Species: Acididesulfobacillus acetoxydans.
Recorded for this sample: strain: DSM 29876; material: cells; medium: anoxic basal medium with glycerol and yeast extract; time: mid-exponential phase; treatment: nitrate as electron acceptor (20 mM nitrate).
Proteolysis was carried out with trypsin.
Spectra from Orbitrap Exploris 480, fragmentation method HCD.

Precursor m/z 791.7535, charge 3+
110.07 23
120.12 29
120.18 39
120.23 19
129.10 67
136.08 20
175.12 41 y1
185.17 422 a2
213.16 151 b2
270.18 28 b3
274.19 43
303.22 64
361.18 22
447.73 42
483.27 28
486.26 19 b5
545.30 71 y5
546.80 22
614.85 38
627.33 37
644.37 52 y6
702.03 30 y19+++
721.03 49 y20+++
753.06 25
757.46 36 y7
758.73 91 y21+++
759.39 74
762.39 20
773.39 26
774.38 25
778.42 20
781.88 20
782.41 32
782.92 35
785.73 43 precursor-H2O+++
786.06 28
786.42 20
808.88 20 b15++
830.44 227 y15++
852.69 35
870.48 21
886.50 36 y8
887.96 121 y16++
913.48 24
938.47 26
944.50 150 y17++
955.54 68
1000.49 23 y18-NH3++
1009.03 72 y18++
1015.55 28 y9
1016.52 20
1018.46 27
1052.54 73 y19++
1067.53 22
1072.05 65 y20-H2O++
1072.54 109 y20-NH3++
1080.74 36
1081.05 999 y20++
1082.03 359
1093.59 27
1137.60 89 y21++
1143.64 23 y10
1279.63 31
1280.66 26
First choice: VIGSELDGSRTDKEELVGEALR - 99%
PTMs: none | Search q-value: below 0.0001 | Organism: Acididesulfobacillus acetoxydans | Neutral mass: 2372.239 Da | Residues the ladder does not order: G8-D12, G18-L21